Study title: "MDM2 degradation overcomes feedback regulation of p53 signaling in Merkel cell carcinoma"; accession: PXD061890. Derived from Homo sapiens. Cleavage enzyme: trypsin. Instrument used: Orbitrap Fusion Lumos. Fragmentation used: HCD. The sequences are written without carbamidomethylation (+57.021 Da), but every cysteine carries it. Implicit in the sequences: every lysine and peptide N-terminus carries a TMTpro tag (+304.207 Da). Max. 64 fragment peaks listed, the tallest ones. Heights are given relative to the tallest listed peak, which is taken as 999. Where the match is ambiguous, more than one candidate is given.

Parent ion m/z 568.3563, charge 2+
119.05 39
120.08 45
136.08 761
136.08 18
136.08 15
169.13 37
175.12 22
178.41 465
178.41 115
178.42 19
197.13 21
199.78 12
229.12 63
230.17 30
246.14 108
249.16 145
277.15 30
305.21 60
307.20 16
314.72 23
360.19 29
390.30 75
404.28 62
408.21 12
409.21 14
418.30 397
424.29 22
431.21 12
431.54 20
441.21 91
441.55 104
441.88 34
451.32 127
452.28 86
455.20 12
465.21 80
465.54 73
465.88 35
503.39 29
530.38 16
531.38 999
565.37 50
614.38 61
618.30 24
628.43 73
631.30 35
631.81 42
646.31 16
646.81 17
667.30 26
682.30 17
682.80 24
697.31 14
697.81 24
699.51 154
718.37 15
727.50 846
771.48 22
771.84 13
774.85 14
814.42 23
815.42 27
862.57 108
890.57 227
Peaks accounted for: 246.14 y2; 409.21 y3; 418.30 b1; 531.38 b2; 628.43 b3; 727.50 b4; 890.57 b5; 229.12 y2-NH3; 390.30 a1; 503.39 a2; 699.51 a4; 862.57 a5; 169.13 int PV-CO; 197.13 int PV; 249.16 int YL-CO; 277.15 int YL; 360.19 int PVY; 136.08 immonium Y; 305.21 whole tag
Candidate: LLPVYLN
Certainty: good
Alternative assignments: none found
Molecular formula: C49[13C]7H91N9[15N]2O13
Matched intensity: 67%
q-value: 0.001
Protein's organism: Homo sapiens
Measured neutral mass: 1134.698 Da
Termini: one end was not made by the enzyme
Stretches of unproven order: L6-N7